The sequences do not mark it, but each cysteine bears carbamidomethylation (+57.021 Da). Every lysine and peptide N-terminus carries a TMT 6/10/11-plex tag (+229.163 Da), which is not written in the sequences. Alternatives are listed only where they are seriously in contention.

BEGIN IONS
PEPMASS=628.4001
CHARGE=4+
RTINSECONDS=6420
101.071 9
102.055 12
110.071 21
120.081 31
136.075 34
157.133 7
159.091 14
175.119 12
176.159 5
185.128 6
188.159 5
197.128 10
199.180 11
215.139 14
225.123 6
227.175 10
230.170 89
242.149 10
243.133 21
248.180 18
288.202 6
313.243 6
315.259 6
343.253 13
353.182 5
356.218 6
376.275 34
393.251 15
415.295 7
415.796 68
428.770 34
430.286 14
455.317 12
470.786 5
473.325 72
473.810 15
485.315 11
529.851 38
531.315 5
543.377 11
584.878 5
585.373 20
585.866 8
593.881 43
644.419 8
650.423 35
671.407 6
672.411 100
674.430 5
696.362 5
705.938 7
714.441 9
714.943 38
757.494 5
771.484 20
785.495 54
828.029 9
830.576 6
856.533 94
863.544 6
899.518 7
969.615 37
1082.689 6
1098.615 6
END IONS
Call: LSLEIALLELQIDKPK (confidence 0.99)
Modifications: only the fixed ones
Monoisotopic mass: 2509.5703 Da
Mass error: +0.4 ppm
Bonds covered: 13 of 15
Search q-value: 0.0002
Protein's organism: Bos taurus
Observed mass: 2509.571 Da
Annotation: 672.411 [b4], 856.533 [b6], 230.170 [cleaved tag], 473.325 [y2], 415.796 [y3^2], 785.495 [b5], 593.881 [y6^2], 714.943 [y8^2], 529.851 [y5^2], 969.615 [b7], 650.423 [y7^2], 376.275 [y1], 243.133 [internal-LE], 771.484 [y9^2], 585.373 [y6-NH3^2], 215.139 [internal-LE-CO], 430.286 [b2], 343.253 [b1], 102.055 [imm. E], 455.317 [y2-H2O], 199.180 [internal-LL-CO], 242.149 [internal-LQ], 227.175 [internal-LL], 101.071 [imm. Q], 828.029 [y10^2], 644.419 [a4], 705.938 [y8-H2O^2], 157.133 [internal-IA-CO], 356.218 [internal-LEI], 225.123 [internal-LE-H2O], 185.128 [internal-IA], 315.259 [a1], 863.544 [y11^2], 584.878 [y6-H2O^2]

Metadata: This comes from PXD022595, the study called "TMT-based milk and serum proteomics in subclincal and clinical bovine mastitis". The sample was obtained from Bos taurus. Recorded for this sample: material: serum. The protease used was trypsin. Instrument = Q Exactive.